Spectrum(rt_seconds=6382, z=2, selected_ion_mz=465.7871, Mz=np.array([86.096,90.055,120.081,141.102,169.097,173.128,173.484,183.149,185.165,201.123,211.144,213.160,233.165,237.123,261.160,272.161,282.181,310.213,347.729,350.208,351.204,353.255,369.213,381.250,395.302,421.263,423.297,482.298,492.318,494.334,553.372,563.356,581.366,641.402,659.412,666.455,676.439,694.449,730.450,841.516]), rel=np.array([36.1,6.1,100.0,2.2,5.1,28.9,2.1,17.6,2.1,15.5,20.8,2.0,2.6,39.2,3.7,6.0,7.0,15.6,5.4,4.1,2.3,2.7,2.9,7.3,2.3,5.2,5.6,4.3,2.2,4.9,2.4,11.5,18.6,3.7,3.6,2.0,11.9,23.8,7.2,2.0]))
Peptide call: SIAPIVIFA
Certainty: near certain
Molecular formula: C46H75N9O11; Calculated mass: 929.5586 Da; Precursor error: +1.1 ppm; Share of listed intensity explained: 94%; Backbone bonds with an ion: 7 of 8; Source protein: RuvB-like 1 (RUVBL1, Q9Y265); Taxon: Homo sapiens
Assignments:
m/z 86.096: L/I immonium
m/z 90.055: y1+
m/z 120.081: F immonium
m/z 141.102: internal-AP-CO
m/z 169.097: internal-AP
m/z 173.128: a2+
m/z 183.149: internal-PI-CO
m/z 185.165: internal-IV-CO
m/z 201.123: b2+
m/z 211.144: internal-PI
m/z 213.160: internal-IV
m/z 233.165: internal-IF-CO
m/z 237.123: y2+
m/z 261.160: internal-IF
m/z 272.161: b3+
m/z 282.181: internal-IAP
m/z 310.213: internal-PIV
m/z 350.208: y3+
m/z 351.204: b4-H2O+
m/z 369.213: b4+
m/z 381.250: internal-APIV
m/z 423.297: internal-PIVI
m/z 482.298: b5+
m/z 553.372: a6+
m/z 563.356: b6-H2O+
m/z 581.366: b6+
m/z 659.412: y6+
m/z 666.455: a7+
m/z 676.439: b7-H2O+
m/z 694.449: b7+
m/z 730.450: y7+
m/z 841.516: b8+

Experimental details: The analysed material came from Homo sapiens. Sample conditions: run type: fraction series; strain: SK-N-MC expressing HLA-A*02:01; material: cells; health: Ewing sarcoma; treatment: interferon gamma; dose: 100 IU/mL; time: 24 h; extract: HLA class I peptides (bb7.2 immunoprecipitation); fraction: 5. The peptides went into the measurement without being digested by a protease. How were the spectra acquired? On Orbitrap Fusion, using HCD.